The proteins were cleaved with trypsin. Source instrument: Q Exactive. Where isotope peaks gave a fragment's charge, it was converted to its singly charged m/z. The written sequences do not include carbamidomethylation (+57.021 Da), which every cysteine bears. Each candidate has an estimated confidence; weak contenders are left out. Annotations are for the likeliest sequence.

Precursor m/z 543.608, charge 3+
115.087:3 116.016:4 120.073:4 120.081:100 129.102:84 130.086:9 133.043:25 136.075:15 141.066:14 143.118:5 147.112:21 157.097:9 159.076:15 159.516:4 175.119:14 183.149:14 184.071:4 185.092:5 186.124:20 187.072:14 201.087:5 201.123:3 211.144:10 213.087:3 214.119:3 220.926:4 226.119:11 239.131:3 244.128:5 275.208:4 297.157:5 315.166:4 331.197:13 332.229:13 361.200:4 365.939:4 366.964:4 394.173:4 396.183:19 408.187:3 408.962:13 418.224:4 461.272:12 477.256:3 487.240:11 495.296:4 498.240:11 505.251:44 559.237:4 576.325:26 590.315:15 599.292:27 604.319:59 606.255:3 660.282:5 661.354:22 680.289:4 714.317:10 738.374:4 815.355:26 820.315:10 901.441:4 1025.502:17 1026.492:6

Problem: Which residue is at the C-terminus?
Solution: R, that is, arginine.

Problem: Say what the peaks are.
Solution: 120.08 (imm F), 175.12 (y1), 244.13 (b4-18^2), 408.19 (y7^2), 418.22 (b3), 477.26 (a4), 487.24 (b4-18), 498.24 (y4), 505.25 (b4), 576.33 (a5), 599.29 (y5), 604.32 (b5), 714.32 (y6), 815.36 (y7), 1025.50 (y9)

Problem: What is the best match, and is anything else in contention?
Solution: RFNSVPLTDTGHER
Chance of being right: 0.99